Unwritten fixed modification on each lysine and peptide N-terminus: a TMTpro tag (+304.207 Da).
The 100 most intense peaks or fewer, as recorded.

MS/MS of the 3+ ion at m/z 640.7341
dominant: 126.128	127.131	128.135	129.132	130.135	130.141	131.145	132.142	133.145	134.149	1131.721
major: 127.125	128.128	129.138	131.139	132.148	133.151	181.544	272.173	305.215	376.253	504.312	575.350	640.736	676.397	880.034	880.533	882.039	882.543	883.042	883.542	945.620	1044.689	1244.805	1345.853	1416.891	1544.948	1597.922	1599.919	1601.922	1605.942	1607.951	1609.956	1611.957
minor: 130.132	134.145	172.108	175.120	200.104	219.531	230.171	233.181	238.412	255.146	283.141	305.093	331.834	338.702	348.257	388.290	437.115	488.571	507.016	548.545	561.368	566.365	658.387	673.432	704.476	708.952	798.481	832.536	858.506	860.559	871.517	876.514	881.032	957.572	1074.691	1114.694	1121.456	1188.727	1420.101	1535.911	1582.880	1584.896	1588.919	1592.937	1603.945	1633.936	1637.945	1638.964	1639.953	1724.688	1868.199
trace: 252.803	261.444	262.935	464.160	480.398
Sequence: AQATISVLQKPR - 99%
Mods: only the fixed ones | Formula: C73[13C]14H152N20[15N]4O23 | Precursor mass error: -0.4 ppm | Source protein: Neuroplastin (Nptn, P97300) | Neutral mass: 1919.180 Da | Order taken from the database: none
Peak identities: 175.120 (y1); 272.173 (y2); 704.476 (y3); 832.536 (y4); 945.620 (y5); 1044.689 (y6); 1131.721 (y7); 566.365 (y7(2+)); 1244.805 (y8); 1345.853 (y9); 673.432 (y9(2+)); 1416.891 (y10); 708.952 (y10(2+)); 1544.948 (y11); 376.253 (b1); 504.312 (b2); 575.350 (b3); 676.397 (b4); 876.514 (b6); 255.146 (y2-NH3); 1114.694 (y7-NH3); 658.387 (b4-H2O); 858.506 (b6-H2O); 957.572 (b7-H2O); 348.257 (a1); 640.736 (precursor(3+)); 172.108 (int QA-CO); 200.104 (int QA); 561.368 (int QK); 305.215 (whole tag); 126.128 (reporter ion); 127.125 (reporter ion); 127.131 (reporter ion); 128.128 (reporter ion); 128.135 (reporter ion); 129.132 (reporter ion); 129.138 (reporter ion); 130.132 (reporter ion); 130.135 (reporter ion); 130.141 (reporter ion); 131.139 (reporter ion); 131.145 (reporter ion); 132.142 (reporter ion); 132.148 (reporter ion); 133.145 (reporter ion); 133.151 (reporter ion); 134.145 (reporter ion); 134.149 (reporter ion)

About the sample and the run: Sample species: Mus musculus. Cortex synaptic (Triton-insoluble) fraction; urea/thiourea extraction, barocycler trypsin digestion, TMTpro 16plex labelling, high-pH reversed-phase fractionation with concatenation; nanoLC C18 on Orbitrap Eclipse with FAIMS (CV -45/-60/-75), HCD MS2. Conditions of this sample: strain: Ts65Dn x B6C3F1 offspring; material: cerebral cortex synaptic fraction; extract: Triton-insoluble synaptic fraction. The enzyme used for digestion was trypsin.